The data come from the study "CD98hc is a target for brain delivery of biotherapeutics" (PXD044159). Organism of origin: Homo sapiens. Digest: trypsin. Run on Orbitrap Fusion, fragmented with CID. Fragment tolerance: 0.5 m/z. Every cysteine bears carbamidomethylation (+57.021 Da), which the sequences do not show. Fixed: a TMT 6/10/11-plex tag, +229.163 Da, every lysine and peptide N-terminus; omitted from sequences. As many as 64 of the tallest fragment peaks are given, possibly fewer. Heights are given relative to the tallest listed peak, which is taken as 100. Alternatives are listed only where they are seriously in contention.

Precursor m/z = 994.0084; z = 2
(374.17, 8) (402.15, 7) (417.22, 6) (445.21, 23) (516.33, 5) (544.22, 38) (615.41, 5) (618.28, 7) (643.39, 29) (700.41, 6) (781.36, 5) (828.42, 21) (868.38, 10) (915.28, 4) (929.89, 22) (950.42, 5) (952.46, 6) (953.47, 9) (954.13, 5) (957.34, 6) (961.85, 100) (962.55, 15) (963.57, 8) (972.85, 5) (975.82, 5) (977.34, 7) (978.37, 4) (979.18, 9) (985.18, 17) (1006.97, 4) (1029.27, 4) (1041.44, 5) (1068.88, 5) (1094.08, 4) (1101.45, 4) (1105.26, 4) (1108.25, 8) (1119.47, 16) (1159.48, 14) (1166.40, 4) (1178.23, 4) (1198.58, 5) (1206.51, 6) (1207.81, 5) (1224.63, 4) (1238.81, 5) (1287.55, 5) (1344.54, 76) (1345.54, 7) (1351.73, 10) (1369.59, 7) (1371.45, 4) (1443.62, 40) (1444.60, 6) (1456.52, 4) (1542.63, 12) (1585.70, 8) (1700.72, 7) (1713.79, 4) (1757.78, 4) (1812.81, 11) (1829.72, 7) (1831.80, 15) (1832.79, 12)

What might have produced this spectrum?
GSAVVGQYQSYSEQVR
Assignment confidence: very high
Lower-ranked matches: none in contention

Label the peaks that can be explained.
1344.54: y11; 1443.62: y12; 544.22: b4; 643.39: b5; 445.21: b3; 828.42: b7; 985.18: precursor-H2O++; 1119.47: b9; 1159.48: y9; 1542.63: y13; 1812.81: b15; 868.38: y7; 1351.73: b11-H2O; 374.17: b2; 1585.70: b13; 1369.59: b11; 1345.54: y11 iso1; 618.28: y5; 402.15: y3; 1700.72: y15; 1206.51: b10; 417.22: a3; 1444.60: y12 iso1; 700.41: b6; 615.41: a5; 781.36: y6; 1287.55: y10; 516.33: a4; 1713.79: b14; 1101.45: b9-H2O

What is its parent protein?
GDH/6PGL endoplasmic bifunctional protein (H6PD, O95479), residues 306 to 321.

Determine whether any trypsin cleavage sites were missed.
Zero.